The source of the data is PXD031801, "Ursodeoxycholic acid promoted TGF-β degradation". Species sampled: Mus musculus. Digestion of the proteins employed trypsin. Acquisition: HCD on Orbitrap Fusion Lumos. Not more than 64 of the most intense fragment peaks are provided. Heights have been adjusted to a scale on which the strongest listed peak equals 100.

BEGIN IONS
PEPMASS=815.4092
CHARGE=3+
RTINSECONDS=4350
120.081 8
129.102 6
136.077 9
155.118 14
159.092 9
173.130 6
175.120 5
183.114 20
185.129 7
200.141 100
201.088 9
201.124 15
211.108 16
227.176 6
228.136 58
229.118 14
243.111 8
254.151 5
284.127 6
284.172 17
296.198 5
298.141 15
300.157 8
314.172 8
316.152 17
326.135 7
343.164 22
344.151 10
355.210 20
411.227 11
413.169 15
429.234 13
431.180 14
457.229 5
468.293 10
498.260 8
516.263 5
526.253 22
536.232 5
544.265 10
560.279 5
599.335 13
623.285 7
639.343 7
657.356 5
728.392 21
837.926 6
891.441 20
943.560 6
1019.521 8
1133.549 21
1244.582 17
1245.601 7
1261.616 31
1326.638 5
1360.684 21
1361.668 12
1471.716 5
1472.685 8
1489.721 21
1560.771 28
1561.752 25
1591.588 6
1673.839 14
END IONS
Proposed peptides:
  NLDLDSIIAEVQNQYEMIAHK	secure
Modifications: none
Molecular formula: C106H170N28O36S
Share of listed intensity explained: 74%
Protein's organism: Mus musculus
Order taken from the database: N1-L2, L4-I7, H20-K21
Fragment ions: {"y1-18": 129.102, "Imm-Y": 136.077, "internal SI-28": 173.130, "internal SI-18": 183.114, "internal IA": 185.129, "a2": 200.141, "internal AE": 201.088, "internal SI": 201.124, "b2-17": 211.108, "internal II": 227.176, "b2": 228.136, "internal LD": 229.118, "internal QN": 243.111, "y2": 284.172, "internal LDS-18": 298.141, "internal AEV": 300.157, "internal IAE": 314.172, "internal LDS": 316.152, "b3-17": 326.135, "b3": 343.164, "y3": 355.210, "internal LDSI": 429.234, "internal DLDS": 431.180, "internal LDLD": 457.229, "y4": 468.293, "y5": 599.335, "y6": 728.392, "y7": 891.441, "y8": 1019.521, "y9": 1133.549, "y10-17": 1244.582, "y10": 1261.616, "y11": 1360.684, "y12-18": 1471.716, "y12-17": 1472.685, "y12": 1489.721, "y13": 1560.771, "y14": 1673.839}